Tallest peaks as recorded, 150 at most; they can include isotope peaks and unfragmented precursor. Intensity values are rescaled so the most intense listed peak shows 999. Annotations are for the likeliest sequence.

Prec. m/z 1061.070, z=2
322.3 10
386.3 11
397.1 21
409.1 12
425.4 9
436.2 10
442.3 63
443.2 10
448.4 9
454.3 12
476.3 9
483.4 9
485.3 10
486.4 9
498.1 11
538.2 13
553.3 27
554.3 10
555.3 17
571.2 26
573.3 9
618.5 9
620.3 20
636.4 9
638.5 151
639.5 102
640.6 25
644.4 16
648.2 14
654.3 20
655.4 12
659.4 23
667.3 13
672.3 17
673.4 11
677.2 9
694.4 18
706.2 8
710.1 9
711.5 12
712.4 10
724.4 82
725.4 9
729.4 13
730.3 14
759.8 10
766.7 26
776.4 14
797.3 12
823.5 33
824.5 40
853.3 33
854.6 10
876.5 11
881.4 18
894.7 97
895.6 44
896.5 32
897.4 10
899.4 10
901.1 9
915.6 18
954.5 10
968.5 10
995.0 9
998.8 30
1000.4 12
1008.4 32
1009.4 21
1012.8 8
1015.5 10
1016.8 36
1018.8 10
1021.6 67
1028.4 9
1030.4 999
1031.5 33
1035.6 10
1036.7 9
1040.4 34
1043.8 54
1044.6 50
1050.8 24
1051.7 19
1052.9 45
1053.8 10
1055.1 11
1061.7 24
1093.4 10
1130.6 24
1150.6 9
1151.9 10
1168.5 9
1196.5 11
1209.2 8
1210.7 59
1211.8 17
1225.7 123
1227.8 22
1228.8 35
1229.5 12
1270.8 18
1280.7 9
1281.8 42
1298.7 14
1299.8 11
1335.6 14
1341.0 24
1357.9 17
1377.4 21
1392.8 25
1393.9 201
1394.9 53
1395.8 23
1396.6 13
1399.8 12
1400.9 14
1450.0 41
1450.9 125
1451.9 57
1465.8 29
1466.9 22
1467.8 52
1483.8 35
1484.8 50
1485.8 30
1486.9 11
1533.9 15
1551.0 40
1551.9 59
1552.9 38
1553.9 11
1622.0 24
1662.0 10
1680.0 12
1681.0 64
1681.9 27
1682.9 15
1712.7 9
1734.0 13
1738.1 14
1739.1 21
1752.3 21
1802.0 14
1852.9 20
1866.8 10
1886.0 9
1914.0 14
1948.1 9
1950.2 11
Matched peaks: 442.3 y4, 638.5 y6 +PV, 766.7 y7 +Q, 823.5 y8 +G, 894.7 y9 +A, 1050.8 y11 +GV, 1392.8 y15, 1450.0 y16 +G, 1551.0 y17 +T, 1227.8 b14, 1483.8 b17 +AGQ, 553.3 b6-H2O, 654.3 b7-H2O, 1210.7 b14-NH3, 1281.8 b15-NH3, 1465.8 b17-H2O, 443.2 y4 iso1, 554.3 b6-H2O iso1, 1051.7 y11 iso1, 1211.8 b14-NH3 iso1
Candidate sequences:
#1 AAEVTVTGPSGTGVAGQPVGPIR | fairly confident
Formula: C91H153N27O31; Monoisotopic mass: 2120.1226 Da; Observed mass: 2120.125 Da

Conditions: Species: Cutibacterium granulosum DSM 20700. The digest was prepared with trypsin. MS instrument: Orbitrap Fusion Lumos | fragmentation: CID. Fragments were measured at unit resolution, so match them within 0.5 m/z.